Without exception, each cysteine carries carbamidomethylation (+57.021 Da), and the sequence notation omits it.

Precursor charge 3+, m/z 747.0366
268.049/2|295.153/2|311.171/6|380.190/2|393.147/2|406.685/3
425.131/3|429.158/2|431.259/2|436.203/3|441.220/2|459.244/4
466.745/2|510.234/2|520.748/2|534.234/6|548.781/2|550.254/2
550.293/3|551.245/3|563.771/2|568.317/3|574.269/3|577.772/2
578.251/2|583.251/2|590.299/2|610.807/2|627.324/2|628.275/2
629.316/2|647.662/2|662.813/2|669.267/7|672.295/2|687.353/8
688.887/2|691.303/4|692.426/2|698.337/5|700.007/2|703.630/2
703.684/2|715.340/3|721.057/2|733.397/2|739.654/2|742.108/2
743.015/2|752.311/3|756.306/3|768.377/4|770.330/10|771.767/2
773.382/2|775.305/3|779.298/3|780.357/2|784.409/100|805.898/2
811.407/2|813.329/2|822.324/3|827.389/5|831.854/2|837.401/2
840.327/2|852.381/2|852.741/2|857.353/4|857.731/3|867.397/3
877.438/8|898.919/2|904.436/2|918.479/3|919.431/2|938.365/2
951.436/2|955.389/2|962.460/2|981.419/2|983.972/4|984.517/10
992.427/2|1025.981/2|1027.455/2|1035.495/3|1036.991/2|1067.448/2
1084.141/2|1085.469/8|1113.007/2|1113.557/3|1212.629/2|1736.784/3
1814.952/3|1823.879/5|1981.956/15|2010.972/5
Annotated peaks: 295.153 y2-NH3, 311.171 int PNV, 459.244 y3, 548.781 y9-NH3^2, 550.293 b6-H2O, 568.317 b6, 574.269 y4, 687.353 y5, 784.409 y6, 811.407 b8, 827.389 y14-H2O^2, 984.517 y8, 1025.981 y18-H2O^2, 1027.455 b10, 1113.557 y9, 1212.629 y10, 1981.956 y17
Proposed sequence: GLSPNVENTDVESIPLDFHR
Estimated confidence: firm
Close rivals: none close
Mods: none
Monoisotopic mass: 2238.0917 Da
Mass error: -1.7 ppm
Share of listed intensity explained: 43%
Backbone bonds with an ion: 10 of 19
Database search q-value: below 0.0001
Neutral mass: 2238.088 Da
Order not shown by the fragments: G1-S3, P4-V6, E7-N8, T9-D10, S13-I14, F18-R20

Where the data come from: Enzyme used for proteolysis: trypsin. Instrument: timsTOF Pro.